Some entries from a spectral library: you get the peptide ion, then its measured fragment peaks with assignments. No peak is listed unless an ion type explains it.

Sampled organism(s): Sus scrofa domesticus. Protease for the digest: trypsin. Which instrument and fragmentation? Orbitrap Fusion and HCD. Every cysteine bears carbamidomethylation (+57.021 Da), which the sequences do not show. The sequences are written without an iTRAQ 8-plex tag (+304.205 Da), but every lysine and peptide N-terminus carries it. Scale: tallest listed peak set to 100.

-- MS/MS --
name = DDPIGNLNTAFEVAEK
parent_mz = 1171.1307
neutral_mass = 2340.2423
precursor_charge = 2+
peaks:
{277.119, 2} int. FE
{382.209, 2} int. PIGN
{420.235, 36} b1
{451.313, 23} y1
{517.252, 4} b2-H2O
{535.262, 100} b2
{562.347, 2} y2-H2O
{580.354, 7} y2
{632.314, 7} b3
{651.395, 13} y3
{717.404, 5} a4
{745.397, 11} b4
{750.467, 6} y4
{802.430, 4} b5
{879.511, 4} y5
{916.464, 12} b6
{1001.547, 3} a7
{1026.570, 5} y6
{1029.547, 5} b7
{1097.615, 2} y7
{1143.588, 4} b8
{1198.651, 2} y8
{1244.646, 2} b9
{1312.700, 2} y9
{1315.670, 2} b10
{1806.979, 3} y14
Estimated confidence: 0.99

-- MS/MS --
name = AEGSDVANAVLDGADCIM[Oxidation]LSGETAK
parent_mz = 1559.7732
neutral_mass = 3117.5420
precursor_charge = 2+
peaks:
{305.209, 32} intact tag
{376.244, 61} b1
{451.314, 88} y1
{505.286, 42} b2
{522.351, 21} y2
{623.397, 26} y3
{764.364, 100} b5
{863.444, 56} b6
{896.501, 28} y6
{934.474, 35} b7
{1048.522, 43} b8
{1119.563, 28} b9
{1218.605, 28} b10
Estimated confidence: 0.99